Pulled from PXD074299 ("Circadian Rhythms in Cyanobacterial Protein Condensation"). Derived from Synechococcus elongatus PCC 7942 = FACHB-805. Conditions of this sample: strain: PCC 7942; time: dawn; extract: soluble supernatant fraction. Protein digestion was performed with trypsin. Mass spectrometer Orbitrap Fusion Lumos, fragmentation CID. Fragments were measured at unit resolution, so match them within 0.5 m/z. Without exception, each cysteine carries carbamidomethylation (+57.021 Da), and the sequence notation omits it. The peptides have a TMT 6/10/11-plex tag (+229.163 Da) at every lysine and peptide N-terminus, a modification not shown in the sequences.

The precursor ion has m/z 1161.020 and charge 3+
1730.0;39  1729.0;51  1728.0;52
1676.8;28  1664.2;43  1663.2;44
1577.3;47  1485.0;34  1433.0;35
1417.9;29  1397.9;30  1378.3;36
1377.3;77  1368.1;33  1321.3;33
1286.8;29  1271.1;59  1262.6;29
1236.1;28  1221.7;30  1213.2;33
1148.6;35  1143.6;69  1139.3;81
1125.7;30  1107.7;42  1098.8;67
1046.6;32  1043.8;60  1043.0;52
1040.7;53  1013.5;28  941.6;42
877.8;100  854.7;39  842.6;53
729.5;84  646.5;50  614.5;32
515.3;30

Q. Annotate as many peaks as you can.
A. 1728.0 y13 | 1043.0 y14++ | 1107.7 y15++ | 1221.7 y17++ | 1271.1 y18++ | 1377.3 y20++ | 1577.3 y24++ | 515.3 b3 | 614.5 b4 | 729.5 b5 | 842.6 b6 | 941.6 b7 | 1040.7 b8 | 877.8 b12++ | 1433.0 b22++ | 1262.6 y18-NH3++ | 1729.0 y13 iso1

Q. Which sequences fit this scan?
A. VSVVDLVVQVEKPTITEQVNEVLQK, 0.99

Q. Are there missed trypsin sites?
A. No missed sites.

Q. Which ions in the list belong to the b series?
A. b3, b4, b5, b6, b7, b8, b12 and b22.